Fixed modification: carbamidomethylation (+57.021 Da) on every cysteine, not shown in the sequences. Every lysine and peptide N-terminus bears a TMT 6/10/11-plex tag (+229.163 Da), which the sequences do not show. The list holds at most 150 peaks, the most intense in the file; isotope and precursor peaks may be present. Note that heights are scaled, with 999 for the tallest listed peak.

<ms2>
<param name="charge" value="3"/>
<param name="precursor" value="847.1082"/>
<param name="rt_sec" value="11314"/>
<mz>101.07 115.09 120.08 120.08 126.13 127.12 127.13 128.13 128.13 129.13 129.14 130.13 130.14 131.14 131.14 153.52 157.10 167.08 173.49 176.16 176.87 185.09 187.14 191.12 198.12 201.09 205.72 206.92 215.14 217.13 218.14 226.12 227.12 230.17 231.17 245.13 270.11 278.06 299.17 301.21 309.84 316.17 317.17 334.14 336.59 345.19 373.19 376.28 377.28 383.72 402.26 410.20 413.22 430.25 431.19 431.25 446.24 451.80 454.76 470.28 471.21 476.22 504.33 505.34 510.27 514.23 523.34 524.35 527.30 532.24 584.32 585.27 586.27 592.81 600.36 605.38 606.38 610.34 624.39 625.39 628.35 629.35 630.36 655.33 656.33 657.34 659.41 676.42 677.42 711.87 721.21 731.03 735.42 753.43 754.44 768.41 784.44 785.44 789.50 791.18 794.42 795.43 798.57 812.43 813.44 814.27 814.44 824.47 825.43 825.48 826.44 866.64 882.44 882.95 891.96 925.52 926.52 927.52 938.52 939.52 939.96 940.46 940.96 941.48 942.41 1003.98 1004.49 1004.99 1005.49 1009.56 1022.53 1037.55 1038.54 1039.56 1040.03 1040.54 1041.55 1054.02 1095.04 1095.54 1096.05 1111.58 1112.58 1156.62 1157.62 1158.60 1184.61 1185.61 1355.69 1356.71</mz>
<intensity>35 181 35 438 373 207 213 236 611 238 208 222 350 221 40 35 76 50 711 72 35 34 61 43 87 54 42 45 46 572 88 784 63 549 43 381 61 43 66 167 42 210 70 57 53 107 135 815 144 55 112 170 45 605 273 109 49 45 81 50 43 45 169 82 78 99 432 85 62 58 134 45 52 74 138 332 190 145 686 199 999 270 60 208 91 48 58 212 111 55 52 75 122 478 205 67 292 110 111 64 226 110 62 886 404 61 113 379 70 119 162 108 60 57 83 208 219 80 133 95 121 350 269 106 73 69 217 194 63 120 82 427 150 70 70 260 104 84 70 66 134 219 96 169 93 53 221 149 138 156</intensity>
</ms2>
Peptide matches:
  AEPTPSPQFPFADTAETFK	99%
Chemical formula: C112[13C]8H177N23[15N]2O35
Precursor error: -0.8 ppm
Share of listed intensity explained: 73%
Bonds covered: 15 of 18
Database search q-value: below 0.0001
Observed mass: 2538.303 Da
Residues the ladder does not order: P5-S6, P7-Q8, P10-F11
Explained peaks: 101.07 Q immonium, 120.08 F immonium, 126.13 reporter ion, 127.12 reporter ion, 127.13 reporter ion, 128.13 reporter ion, 128.13 reporter ion, 129.13 reporter ion, 129.14 reporter ion, 130.13 reporter ion, 130.14 reporter ion, 131.14 reporter ion, 131.14 reporter ion, 157.10 int. PS-CO, 167.08 int. PS-H2O, 185.09 int. PS, 198.12 int. PQ-CO, 201.09 int. AE, 217.13 int. FP-CO, 218.14 int. FP-CO isotope, 226.12 int. PQ, 227.12 int. PQ isotope, 230.17 intact tag, 231.17 intact tag isotope, 245.13 int. FP, 301.21 b1, 316.17 int. PFA, 317.17 int. PFA isotope, 334.14 int. FAD, 373.19 int. PQF, 376.28 y1, 377.28 y1 isotope, 402.26 a2, 410.20 int. PSPQ, 430.25 b2, 431.19 int. PFAD, 431.25 b2 isotope, 505.34 y2-H2O, 523.34 y2, 524.35 y2 isotope, 527.30 b3, 532.24 int. PFADT, 600.36 a4, 606.38 y3-H2O, 610.34 b4-H2O, 624.39 y3, 625.39 y3 isotope, 628.35 b4, 629.35 b4 isotope, 630.36 b4 2nd isotope, 735.42 y4-H2O, 753.43 y4, 754.44 y4 isotope, 784.44 a6, 785.44 a6 isotope, 794.42 b6-H2O, 795.43 b6-H2O isotope, 812.43 b6, 813.44 b6 isotope, 814.44 b6 2nd isotope, 824.47 y5, 825.48 y5 isotope, 925.52 y6, 926.52 y6 isotope, 927.52 y6 2nd isotope, 1009.56 a8, 1022.53 y7-H2O, 1037.55 b8, 1038.54 b8 isotope, 1039.56 b8 2nd isotope, 1040.54 y7, 1041.55 y7 isotope, 1111.58 y8, 1112.58 y8 isotope, 1156.62 a9, 1157.62 a9 isotope, 1184.61 b9, 1185.61 b9 isotope, 1355.69 y10, 1356.71 y10 isotope

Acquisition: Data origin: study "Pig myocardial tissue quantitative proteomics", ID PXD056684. The sample material stems from Sus scrofa domesticus. Conditions of this sample: strain: Large White; material: myocardial tissue. Protease used: trypsin. These are HCD spectra acquired on Orbitrap Fusion.